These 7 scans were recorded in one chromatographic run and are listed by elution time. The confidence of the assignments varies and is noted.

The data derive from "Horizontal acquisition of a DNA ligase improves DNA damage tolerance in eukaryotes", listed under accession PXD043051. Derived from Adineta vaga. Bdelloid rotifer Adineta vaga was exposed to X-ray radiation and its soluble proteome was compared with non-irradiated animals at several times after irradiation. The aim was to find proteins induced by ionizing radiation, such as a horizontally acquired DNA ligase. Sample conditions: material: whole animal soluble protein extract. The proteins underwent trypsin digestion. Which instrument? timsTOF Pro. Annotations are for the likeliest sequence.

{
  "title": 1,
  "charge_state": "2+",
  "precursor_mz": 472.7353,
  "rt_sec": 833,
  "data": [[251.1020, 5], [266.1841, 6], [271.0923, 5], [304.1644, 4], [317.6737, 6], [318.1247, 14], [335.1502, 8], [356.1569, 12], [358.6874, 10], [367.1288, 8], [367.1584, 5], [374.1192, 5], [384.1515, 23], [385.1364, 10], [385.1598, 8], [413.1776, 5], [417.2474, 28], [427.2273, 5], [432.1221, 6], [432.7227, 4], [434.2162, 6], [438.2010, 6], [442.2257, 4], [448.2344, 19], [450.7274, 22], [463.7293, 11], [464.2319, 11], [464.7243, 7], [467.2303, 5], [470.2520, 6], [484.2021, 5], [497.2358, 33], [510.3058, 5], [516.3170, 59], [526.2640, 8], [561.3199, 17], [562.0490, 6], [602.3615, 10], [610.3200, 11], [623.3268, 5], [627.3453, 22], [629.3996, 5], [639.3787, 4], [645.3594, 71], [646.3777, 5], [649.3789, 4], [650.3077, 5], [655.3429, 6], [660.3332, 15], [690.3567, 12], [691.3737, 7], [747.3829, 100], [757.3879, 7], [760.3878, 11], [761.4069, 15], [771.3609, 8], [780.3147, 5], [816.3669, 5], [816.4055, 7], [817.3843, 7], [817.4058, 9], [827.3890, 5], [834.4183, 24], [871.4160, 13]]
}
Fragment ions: 747.3829 y6 | 497.2358 b5 | 384.1515 b4 | 448.2344 y3 | 561.3199 y4 | 318.1247 y2-NH3 | 690.3567 y5 | 356.1569 a4 | 464.2319 precursor-H2O 2+ M+1 | 463.7293 precursor-H2O 2+ | 610.3200 b6 | 367.1288 b4-NH3 | 335.1502 y2 | 816.4055 y7
Leading candidate: QS[-18.0106]GELIC[+57.0215]R
Estimated confidence: moderate, 70%

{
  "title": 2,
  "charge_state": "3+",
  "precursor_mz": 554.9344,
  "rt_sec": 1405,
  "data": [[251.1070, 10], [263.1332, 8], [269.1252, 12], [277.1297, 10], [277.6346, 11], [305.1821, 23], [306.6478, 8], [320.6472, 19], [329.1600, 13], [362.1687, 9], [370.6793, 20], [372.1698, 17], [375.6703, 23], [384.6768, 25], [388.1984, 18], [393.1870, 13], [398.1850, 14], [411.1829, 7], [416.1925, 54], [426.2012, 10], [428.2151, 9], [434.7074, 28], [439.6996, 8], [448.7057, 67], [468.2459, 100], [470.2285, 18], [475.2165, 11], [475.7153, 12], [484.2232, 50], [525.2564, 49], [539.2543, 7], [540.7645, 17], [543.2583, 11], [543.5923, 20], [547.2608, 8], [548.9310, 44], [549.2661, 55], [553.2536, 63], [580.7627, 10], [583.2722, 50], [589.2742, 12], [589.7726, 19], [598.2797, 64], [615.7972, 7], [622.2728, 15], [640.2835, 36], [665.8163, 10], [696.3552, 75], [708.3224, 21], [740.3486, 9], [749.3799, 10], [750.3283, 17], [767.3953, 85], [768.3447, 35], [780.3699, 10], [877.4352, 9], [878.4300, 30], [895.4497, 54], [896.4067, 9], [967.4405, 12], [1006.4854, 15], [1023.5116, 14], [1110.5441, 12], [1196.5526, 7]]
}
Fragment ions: 468.2459 y4 | 767.3953 y7 | 696.3552 y6 | 448.7057 b8 2+ | 598.2797 b11 2+ | 553.2536 b5 | 549.2661 precursor-H2O 3+ M+1 | 895.4497 y8 | 416.1925 b4 | 583.2722 y5 | 484.2232 b9 2+ | 525.2564 a5 | 548.9310 precursor-H2O 3+ | 640.2835 b6 | 768.3447 b7 | 878.4300 y8-NH3 | 384.6768 b7 2+ | 305.1821 y3 | 375.6703 b7-H2O 2+ | 708.3224 b13 2+ | 320.6472 b6 2+ | 388.1984 a4 | 372.1698 int. FHS | 750.3283 b7-H2O | 540.7645 b10 2+ | 622.2728 b6-H2O | 1006.4854 y9-NH3 | 398.1850 b4-H2O | 1023.5116 y9 | 589.2742 b11-H2O 2+ | 967.4405 b9 | 475.7153 b9-NH3 2+ | 269.1252 b3 | 1110.5441 y10 | 475.2165 b9-H2O 2+ | 749.3799 y7-H2O | 277.1297 b5 2+ | 877.4352 y8-H2O | 740.3486 a7 | 428.2151 int. QALD | 896.4067 b8 | 547.2608 y10-NH3 2+ | 439.6996 b8-H2O 2+ | 615.7972 y11-NH3 2+
Leading candidate: QGT[-18.0106]FHSQQALDYGTK
Estimated confidence: moderate, 80%

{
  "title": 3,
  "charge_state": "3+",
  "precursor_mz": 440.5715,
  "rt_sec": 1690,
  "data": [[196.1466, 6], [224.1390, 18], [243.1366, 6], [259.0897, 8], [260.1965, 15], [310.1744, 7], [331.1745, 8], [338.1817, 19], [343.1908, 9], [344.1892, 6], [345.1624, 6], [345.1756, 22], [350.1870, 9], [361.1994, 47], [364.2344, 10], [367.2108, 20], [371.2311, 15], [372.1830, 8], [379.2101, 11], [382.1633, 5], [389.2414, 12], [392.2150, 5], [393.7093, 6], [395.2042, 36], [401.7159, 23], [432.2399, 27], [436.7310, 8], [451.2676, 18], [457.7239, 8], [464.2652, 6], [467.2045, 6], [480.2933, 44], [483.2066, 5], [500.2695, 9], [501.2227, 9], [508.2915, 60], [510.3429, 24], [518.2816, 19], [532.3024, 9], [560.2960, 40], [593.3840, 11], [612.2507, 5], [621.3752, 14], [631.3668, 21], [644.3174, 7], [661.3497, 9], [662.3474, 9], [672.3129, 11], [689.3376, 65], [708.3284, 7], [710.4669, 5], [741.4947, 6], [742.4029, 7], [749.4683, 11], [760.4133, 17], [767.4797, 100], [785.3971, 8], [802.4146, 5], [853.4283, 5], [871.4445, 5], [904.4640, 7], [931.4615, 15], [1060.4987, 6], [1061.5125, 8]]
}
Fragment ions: 689.3376 b6 | 361.1994 b3-H2O | 560.2960 b5-H2O | 432.2399 b4-H2O | 401.7159 b7 2+ | 345.1756 b6 2+ | 631.3668 y5 | 518.2816 y4 | 224.1390 b2-H2O | 931.4615 b8 | 260.1965 y2 | 371.2311 y3-H2O | 389.2414 y3 | 379.2101 b3 | 672.3129 b6-NH3 | 500.2695 y4-H2O | 457.7239 b8-NH3 2+ | 1061.5125 y9-NH3 | 785.3971 b7-NH3 | 742.4029 y6 | 1060.4987 b9 | 243.1366 int. IE | 853.4283 y7-NH3 | 802.4146 b7 | 483.2066 int. E[-18.0106]IEE
Leading candidate: QIHAQE[-18.0106]IEELK
Estimated confidence: very low, 35%

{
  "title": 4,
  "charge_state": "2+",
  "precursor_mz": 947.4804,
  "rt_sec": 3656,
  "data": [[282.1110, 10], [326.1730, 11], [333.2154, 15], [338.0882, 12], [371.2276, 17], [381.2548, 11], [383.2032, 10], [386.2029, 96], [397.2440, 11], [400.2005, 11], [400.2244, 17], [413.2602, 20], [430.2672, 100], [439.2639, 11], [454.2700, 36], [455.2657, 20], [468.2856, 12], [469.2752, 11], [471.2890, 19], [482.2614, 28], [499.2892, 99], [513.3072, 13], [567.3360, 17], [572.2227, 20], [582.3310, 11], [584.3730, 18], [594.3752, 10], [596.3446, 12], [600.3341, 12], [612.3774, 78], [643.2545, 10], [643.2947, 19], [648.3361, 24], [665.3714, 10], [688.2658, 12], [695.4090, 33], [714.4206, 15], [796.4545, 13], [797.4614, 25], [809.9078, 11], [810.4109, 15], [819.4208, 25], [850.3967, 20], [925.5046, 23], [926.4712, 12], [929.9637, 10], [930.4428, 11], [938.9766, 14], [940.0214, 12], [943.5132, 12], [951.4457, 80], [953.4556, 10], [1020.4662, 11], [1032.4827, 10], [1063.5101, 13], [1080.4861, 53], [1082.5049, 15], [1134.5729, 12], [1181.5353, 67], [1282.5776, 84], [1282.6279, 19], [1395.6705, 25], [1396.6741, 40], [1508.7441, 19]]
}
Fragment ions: 430.2672 y4 | 499.2892 b5 | 386.2029 b4 | 1282.5776 y12 | 951.4457 y9 | 612.3774 b6 | 1181.5353 y11 | 1080.4861 y10 | 1396.6741 y13 M+1 | 695.4090 b7-H2O | 482.2614 b5-NH3 | 1395.6705 y13 | 648.3361 y6 | 925.5046 b9-H2O | 850.3967 y8 | 471.2890 a5 | 1508.7441 y14 | 584.3730 a6 | 810.4109 y15-NH3 2+ | 333.2154 y3 | 938.9766 precursor-NH3 2+ | 796.4545 b8-H2O | 926.4712 b9-NH3 | 943.5132 b9 | 809.9078 y15-H2O 2+
Leading candidate: SAVQLLTTQ[+0.9840]TDSSMPSVK
Estimated confidence: very high, 99%
Chemical formula: C79H136N20O31S
Precursor error: +3.2 ppm
Matched intensity: 64%

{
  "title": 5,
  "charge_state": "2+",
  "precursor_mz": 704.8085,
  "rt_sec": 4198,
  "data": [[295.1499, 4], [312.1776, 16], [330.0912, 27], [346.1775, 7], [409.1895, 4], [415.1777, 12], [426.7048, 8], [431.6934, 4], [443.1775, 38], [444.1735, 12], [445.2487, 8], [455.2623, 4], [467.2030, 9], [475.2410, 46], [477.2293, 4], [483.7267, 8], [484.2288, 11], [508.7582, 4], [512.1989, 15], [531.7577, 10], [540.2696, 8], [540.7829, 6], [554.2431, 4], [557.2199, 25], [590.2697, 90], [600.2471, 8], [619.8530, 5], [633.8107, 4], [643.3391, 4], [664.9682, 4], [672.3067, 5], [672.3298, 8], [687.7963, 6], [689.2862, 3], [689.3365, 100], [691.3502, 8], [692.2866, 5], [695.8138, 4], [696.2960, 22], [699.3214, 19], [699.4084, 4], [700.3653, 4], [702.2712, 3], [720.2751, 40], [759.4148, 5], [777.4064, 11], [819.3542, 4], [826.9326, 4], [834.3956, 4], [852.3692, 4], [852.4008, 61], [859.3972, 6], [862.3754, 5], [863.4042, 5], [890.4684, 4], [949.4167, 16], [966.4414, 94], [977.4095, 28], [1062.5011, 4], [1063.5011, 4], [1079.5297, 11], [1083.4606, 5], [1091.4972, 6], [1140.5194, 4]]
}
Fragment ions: 689.3365 y5 | 966.4414 y7 | 590.2697 y4 | 852.4008 y6 | 475.2410 y3 | 720.2751 b5 | 443.1775 b3 | 330.0912 b2 | 557.2199 b4 | 696.2960 precursor-NH3 2+ | 949.4167 y7-NH3 | 312.1776 y2 | 415.1777 a3 | 1079.5297 y8 | 531.7577 y8-NH3 2+ | 426.7048 y6 2+ | 540.2696 y8 2+ | 483.7267 y7 2+ | 692.2866 a5 | 672.3067 y5-NH3 | 834.3956 y6-H2O | 1063.5011 y8-NH3 M+1 | 295.1499 y2-NH3 | 695.8138 precursor-H2O 2+ | 1062.5011 y8-NH3 | 819.3542 b6 | 702.2712 b5-H2O
Leading candidate: C[+39.9949]WINYVDYHR
Estimated confidence: moderate, 75%

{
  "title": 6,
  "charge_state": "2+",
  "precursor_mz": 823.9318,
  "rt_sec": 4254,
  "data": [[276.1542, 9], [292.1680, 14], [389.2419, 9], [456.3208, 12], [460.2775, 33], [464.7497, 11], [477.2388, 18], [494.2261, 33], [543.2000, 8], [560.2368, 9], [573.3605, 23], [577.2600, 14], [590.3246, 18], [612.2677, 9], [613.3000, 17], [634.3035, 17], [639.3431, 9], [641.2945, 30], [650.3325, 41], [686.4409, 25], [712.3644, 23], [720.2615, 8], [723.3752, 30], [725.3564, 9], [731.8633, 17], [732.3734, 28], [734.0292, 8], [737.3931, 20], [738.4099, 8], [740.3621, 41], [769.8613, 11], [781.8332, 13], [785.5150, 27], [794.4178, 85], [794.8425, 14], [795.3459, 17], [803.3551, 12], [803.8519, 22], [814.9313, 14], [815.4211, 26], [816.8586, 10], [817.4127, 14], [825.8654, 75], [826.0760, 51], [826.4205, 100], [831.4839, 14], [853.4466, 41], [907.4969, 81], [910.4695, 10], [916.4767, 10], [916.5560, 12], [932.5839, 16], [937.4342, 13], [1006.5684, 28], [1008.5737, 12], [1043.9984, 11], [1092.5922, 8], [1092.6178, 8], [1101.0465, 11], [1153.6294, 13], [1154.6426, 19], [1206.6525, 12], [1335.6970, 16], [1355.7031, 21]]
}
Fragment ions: 794.4178 y7 | 907.4969 y8 | 740.3621 b6 | 853.4466 b7 | 494.2261 b4 | 641.2945 b5 | 1006.5684 y9 | 815.4211 precursor-NH3 2+ | 712.3644 a6 | 1355.7031 y12 | 737.3931 y6 | 1154.6426 y10 M+1 | 590.3246 y5 | 477.2388 y4 | 613.3000 a5 | 814.9313 precursor-H2O 2+ | 292.1680 b2 | 1153.6294 y10 | 910.4695 b8
Leading candidate: KYSN[+0.9840]FVIGFISQSR
Estimated confidence: very high, 98%
Chemical formula: C76H115N19O22
Precursor error: +1.6 ppm
Matched intensity: 40%

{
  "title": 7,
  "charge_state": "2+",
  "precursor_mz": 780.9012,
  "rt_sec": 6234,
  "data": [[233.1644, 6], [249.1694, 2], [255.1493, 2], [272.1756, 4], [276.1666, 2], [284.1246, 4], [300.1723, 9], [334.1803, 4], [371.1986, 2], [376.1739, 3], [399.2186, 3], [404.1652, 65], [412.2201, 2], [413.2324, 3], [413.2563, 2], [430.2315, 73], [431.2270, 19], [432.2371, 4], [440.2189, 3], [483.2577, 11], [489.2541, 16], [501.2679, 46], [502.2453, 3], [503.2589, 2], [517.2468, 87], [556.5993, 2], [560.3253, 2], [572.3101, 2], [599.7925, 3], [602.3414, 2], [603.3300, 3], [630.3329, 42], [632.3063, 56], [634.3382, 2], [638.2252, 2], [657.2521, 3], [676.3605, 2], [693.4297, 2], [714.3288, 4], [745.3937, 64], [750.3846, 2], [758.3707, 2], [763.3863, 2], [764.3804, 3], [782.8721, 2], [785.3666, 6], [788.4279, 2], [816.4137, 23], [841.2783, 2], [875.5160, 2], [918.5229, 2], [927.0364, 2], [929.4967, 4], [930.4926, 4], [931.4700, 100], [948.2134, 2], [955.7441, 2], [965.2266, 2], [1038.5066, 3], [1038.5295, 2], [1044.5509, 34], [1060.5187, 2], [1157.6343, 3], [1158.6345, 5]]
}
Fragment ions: 931.4700 y8 | 517.2468 b4 | 430.2315 y4 | 404.1652 b3 | 745.3937 y7 | 632.3063 y6 | 501.2679 y5 | 630.3329 b5 | 1044.5509 y9 | 816.4137 b6 | 489.2541 a4 | 483.2577 y5-H2O | 300.1723 int. LW | 284.1246 int. PGE | 272.1756 int. LW-CO | 930.4926 b7 M+1 | 929.4967 b7 | 376.1739 a3 | 1157.6343 y10 | 502.2453 int. WLMA | 413.2563 int. LLW | 412.2201 y4-H2O | 560.3253 int. FLLW | 602.3414 a5
Leading candidate: C[+39.9949]IFLLWLMAPGEK
Estimated confidence: moderate, 70%